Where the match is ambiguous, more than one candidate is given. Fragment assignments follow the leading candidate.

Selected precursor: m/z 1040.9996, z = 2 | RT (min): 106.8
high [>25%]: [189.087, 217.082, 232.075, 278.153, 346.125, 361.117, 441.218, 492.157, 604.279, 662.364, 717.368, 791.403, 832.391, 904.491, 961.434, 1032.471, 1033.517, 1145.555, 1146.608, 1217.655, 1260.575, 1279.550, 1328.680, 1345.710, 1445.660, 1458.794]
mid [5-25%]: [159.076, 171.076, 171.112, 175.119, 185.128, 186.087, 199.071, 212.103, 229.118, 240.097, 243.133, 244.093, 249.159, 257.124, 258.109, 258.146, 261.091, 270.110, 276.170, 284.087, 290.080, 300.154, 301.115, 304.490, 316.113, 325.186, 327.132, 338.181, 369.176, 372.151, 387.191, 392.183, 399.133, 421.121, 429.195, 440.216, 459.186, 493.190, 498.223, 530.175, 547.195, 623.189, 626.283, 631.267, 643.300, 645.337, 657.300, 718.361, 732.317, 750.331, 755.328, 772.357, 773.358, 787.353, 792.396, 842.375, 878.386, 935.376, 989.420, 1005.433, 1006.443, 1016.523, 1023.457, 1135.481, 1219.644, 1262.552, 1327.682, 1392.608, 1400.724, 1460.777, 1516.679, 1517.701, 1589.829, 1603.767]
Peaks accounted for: 175.119 [y1 +R], 338.181 [y2 +Y], 662.364 [y5 +PNL], 791.403 [y6 +E], 904.491 [y7 +L], 1033.517 [y8 +E], 1146.608 [y9 +I], 1217.655 [y10 +A], 1345.710 [y11 +Q], 1458.794 [y12 +I], 1589.829 [y13 +M], 232.075 [b2 +AC(cam)], 361.117 [b3 +E], 492.157 [b4 +M], 623.189 [b5 +M], 935.376 [b8 +IQA], 1516.679 [b13], 645.337 [y5-NH3], 1327.682 [y11-H2O], 1328.680 [y11-NH3], 1032.471 [precursor-NH3(2+)], 325.186 [internal PNL], 421.121 [internal C(cam)EM]
Putative IDs: {"AC(cam)EMMIQAIELEPNLYR": "99%"}
Explained intensity: 38%
Bonds covered: 14 of 16
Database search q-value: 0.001
Precursor neutral mass: 2079.985 Da
Order not shown by the fragments: A1-C2, N14-L15

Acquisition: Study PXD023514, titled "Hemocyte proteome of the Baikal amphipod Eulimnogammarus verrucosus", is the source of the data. Experimental condition: organism: Eulimnogammarus verrucosus; material: hemocytes. Peptides were produced with trypsin as the protease. Recorded on Q Exactive.